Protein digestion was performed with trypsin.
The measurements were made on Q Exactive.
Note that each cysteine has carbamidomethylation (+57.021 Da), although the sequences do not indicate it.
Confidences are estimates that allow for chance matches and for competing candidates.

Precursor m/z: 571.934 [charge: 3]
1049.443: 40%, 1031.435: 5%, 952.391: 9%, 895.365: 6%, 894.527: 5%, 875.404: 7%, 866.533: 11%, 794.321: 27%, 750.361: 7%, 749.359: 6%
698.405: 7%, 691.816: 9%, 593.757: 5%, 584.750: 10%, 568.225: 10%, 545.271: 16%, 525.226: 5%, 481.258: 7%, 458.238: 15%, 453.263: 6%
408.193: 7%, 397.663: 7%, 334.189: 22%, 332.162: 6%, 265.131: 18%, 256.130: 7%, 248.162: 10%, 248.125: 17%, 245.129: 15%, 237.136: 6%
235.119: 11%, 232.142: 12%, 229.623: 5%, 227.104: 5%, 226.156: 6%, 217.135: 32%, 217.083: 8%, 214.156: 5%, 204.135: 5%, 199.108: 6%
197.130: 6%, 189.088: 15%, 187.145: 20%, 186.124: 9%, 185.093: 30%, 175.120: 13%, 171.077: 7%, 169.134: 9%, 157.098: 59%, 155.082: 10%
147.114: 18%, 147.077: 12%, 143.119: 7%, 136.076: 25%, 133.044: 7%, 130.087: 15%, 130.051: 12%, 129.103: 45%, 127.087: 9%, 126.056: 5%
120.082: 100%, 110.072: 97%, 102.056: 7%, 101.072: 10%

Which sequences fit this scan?
SPFPVHPGTPECCTK 0.99

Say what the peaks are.
102.056 is imm. E, 110.072 is imm. H, 120.082 is imm. F, 127.087 is int(PG-CO), 129.103 is y1-H2O, 130.087 is y1-NH3, 133.044 is imm. C(cam), 147.114 is y1, 155.082 is int(PG), 157.098 is a2, 169.134 is int(PV-CO), 185.093 is b2, 197.130 is int(PV), 199.108 is int(TP), 217.135 is int(PF-CO), 227.104 is int(PE), 235.119 is int(HP), 237.136 is int(VH), 245.129 is int(PF), 248.162 is y2, 256.130 is int(PGT), 332.162 is b3, 334.189 is int(PVH), 397.663 is y6++, 408.193 is y3, 481.258 is int(FPVH), 525.226 is y9++, 568.225 is y4, 584.750 is y10-H2O++, 593.757 is y10++, 691.816 is y12++, 794.321 is y6, 895.365 is y7, 952.391 is y8, 1031.435 is y9-H2O, 1049.443 is y9

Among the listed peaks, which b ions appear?
b2 and b3.

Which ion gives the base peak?
mz=120.082; ion=imm. F; description=the immonium ion of phenylalanine

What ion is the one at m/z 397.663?
m/z 397.663 is due to y6++, that is, the last 6 residues (PECCTK), charge 2+.